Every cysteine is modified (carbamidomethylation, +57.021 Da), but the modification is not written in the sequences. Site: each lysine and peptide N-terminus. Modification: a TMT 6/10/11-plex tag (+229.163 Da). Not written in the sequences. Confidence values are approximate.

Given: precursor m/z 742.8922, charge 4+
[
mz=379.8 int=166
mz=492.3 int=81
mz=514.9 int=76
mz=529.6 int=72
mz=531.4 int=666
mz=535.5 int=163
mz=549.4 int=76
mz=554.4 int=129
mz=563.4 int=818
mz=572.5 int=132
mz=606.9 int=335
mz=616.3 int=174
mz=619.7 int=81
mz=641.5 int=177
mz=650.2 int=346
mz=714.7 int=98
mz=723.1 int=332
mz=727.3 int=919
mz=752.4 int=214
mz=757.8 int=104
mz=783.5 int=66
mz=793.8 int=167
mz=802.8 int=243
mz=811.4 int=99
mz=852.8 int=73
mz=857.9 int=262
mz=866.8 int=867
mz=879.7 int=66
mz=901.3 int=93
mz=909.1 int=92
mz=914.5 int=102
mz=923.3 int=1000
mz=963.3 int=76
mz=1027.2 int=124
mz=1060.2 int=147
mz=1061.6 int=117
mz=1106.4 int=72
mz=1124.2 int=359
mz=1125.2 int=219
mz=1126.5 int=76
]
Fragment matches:
1027.2	y8
1124.2	y9
879.7	y15++
650.2	b8++
723.1	b9++
802.8	b11++
866.8	b12++
923.3	b13++
857.9	b12-NH3++ or b12-H2O++
1125.2	y9 M+1
Likeliest peptide: KVAPQNDSFGTQLPPM(+15.99)HQQQSR, almost certain, 99%
Modifications: oxidation on M16 | Molecular formula: C122[13C]8H208N36[15N]2O39S | Error: +0.2 ppm | From protein: Far upstream element-binding protein 1 (FUBP1, Q96AE4) | Protein positions: 77-98 | Protein's organism: Homo sapiens | Neutral mass: 2967.540 Da | Residues whose order the peaks leave open: K1-D7, G10-T11, P15-R22

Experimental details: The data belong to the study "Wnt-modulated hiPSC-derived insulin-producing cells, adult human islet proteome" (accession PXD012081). The sample was taken from Homo sapiens. Conditions of this sample: run type: fraction series; material: hiPSC-derived pancreatic endocrine cells and adult pancreatic islets (mixed in TMT pool); extract: basic pH reversed-phase peptide fraction. Proteins were proteolysed with trypsin. The spectra come from Orbitrap Fusion, and fragmentation was by CID. Fragment masses are of low resolution, good to about 0.5 m/z.